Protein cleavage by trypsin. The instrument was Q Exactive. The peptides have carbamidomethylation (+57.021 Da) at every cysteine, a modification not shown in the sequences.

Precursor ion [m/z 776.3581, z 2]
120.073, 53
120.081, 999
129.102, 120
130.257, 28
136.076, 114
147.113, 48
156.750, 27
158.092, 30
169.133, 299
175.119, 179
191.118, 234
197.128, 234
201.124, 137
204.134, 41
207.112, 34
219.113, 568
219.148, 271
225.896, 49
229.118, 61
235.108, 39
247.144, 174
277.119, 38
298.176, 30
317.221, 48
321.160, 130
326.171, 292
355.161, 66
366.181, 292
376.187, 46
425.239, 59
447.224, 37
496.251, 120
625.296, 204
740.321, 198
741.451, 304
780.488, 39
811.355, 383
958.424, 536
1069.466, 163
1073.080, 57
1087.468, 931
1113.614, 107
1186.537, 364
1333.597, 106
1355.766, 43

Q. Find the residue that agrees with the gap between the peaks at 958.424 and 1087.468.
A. Between the peaks lies a gap of 129.044, matching glutamate (E), for which the residue mass is 129.043.

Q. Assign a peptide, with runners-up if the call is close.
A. FAFVEFADEYSAR
Conf.: confident, 99%

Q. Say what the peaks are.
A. y1 = 175.12; y4 = 496.25; y5 = 625.30; y6 = 740.32; y7 = 811.36; y8 = 958.42; y9 = 1087.47; y10 = 1186.54; y11 = 1333.60; b2 = 219.11; b3 = 366.18; y1-NH3 = 158.09; y9-H2O = 1069.47; a2 = 191.12; internal-VE-CO = 201.12; internal-FV-CO = 219.15; internal-VE = 229.12; internal-FV = 247.14; internal-EF = 277.12; internal-FVE = 376.19; internal-AFVE = 447.22; immonium F = 120.08; immonium Y = 136.08

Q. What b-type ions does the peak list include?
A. b2 and b3.